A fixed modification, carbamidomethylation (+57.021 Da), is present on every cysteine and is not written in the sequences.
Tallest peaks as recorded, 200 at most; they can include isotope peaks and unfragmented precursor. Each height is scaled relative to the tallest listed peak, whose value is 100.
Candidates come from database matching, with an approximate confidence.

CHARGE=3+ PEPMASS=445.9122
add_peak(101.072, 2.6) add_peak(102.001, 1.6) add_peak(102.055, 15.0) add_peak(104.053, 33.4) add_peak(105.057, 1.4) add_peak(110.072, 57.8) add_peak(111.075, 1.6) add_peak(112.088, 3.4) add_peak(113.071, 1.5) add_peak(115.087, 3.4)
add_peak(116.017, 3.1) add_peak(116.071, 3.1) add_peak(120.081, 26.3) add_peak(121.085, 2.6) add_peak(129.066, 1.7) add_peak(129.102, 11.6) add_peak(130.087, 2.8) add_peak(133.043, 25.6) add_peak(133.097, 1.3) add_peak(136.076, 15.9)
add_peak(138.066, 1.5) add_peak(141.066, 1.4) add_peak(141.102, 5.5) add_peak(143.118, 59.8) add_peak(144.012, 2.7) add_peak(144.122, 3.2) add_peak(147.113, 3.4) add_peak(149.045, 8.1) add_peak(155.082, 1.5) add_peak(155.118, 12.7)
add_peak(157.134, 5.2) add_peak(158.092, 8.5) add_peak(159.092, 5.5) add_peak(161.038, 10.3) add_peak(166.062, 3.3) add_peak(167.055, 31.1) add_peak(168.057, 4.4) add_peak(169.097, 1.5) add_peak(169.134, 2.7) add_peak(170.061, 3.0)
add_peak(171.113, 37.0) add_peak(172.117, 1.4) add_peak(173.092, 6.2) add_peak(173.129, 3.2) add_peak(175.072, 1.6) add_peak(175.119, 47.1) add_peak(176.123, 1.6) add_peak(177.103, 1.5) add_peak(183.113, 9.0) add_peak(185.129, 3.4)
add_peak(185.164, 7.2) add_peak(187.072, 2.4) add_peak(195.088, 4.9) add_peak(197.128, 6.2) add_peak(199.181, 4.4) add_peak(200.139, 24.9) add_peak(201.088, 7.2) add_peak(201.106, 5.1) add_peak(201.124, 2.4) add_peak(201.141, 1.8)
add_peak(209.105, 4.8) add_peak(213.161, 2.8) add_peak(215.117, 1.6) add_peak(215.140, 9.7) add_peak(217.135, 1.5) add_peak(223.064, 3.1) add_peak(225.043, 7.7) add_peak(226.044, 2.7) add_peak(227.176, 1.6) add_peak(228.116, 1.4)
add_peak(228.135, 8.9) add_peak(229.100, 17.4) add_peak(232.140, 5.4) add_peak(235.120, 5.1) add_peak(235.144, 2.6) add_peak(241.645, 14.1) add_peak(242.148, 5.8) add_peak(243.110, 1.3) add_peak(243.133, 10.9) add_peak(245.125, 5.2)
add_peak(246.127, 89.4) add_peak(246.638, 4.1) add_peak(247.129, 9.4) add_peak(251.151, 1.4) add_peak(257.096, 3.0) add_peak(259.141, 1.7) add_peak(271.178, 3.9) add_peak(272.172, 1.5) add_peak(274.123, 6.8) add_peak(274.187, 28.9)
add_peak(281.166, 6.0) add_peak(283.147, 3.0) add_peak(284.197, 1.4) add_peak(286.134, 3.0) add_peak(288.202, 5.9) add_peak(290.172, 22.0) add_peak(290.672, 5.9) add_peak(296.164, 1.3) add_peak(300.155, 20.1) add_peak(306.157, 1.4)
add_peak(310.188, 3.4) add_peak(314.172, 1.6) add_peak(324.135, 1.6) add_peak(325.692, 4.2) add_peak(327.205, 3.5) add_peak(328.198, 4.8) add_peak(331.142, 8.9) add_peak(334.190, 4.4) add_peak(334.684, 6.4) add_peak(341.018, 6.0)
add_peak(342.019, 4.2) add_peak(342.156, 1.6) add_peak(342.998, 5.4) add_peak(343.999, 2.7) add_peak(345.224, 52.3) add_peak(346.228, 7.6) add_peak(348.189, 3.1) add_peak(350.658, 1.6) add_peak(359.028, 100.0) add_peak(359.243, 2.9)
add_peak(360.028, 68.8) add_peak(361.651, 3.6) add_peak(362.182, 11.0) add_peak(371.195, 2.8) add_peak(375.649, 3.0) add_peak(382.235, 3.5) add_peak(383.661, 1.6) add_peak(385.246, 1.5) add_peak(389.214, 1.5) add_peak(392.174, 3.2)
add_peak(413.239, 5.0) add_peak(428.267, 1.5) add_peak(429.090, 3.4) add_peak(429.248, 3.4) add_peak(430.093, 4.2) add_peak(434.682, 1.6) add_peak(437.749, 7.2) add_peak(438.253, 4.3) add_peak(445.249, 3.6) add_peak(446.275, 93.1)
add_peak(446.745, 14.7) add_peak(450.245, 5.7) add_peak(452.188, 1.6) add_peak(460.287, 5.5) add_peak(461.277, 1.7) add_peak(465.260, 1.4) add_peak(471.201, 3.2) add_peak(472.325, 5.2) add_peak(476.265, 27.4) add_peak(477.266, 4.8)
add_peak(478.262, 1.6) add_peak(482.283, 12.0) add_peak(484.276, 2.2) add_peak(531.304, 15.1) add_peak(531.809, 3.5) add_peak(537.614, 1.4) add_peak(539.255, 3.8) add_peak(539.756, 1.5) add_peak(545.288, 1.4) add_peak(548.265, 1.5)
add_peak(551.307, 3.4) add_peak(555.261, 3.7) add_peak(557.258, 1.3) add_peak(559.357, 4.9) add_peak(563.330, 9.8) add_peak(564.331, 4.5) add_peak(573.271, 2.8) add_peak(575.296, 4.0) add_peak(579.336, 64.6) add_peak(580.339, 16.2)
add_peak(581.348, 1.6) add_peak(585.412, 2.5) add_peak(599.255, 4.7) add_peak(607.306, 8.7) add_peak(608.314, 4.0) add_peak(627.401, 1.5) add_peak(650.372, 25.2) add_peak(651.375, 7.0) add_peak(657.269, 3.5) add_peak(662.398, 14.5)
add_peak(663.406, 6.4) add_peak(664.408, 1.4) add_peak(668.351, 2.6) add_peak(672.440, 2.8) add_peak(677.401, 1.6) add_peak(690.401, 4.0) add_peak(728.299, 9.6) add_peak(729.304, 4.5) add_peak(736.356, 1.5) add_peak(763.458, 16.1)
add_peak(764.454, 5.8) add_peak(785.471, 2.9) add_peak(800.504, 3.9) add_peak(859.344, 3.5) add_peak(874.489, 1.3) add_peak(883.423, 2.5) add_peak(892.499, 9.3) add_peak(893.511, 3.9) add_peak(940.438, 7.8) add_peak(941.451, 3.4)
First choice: CLGLELAPHGIR
Probability correct: 99%
Mods: only the fixed ones
Elemental formula: C58H98N18O16S
Calculated mass: 1334.7129 Da
Intensity explained: 34%
Backbone bonds with an ion: 10 of 11
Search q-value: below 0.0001
Protein match: 2,3-dihydro-2,3-dihydroxybenzoate dehydrogenase (MXAN_3647, Q1D689)
Position in protein: 166-177
Taxon: Myxococcus xanthus
Order not shown by the fragments: C1-L2
Fragment matches: 102.055 immonium E; 110.072 immonium H; 111.075 immonium H iso1; 112.088 immonium R-17; 133.043 a1; 158.092 y1-17; 175.119 y1; 176.123 y1 iso1; 241.645 y4^2; 242.148 y4^2 iso1; 246.127 a2; 247.129 a2 iso1; 271.178 y2-17; 274.123 b2; 284.197 internal LGL; 288.202 y2; 290.172 y5^2; 290.672 y5^2 iso1; 300.155 internal GLE; 306.157 internal APH; 314.172 internal ELA; 325.692 y6^2; 328.198 y3-17; 331.142 b3; 345.224 y3; 346.228 y3 iso1; 382.235 y7^2; 413.239 internal LGLE; 437.749 y8-18^2; 438.253 y8-18^2 iso1; 465.260 y4-17; 482.283 y4; 555.261 b5-18; 573.271 b5; 579.336 y5; 580.339 y5 iso1; 650.372 y6; 651.375 y6 iso1; 763.458 y7; 874.489 y8-18; 892.499 y8

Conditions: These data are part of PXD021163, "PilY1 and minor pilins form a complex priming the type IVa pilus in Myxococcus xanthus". Species of origin: Myxococcus xanthus DK 1622. Recorded for this sample: strain: DK1622 derivative. The peptides come from proteins digested with trypsin. Spectra from Q Exactive.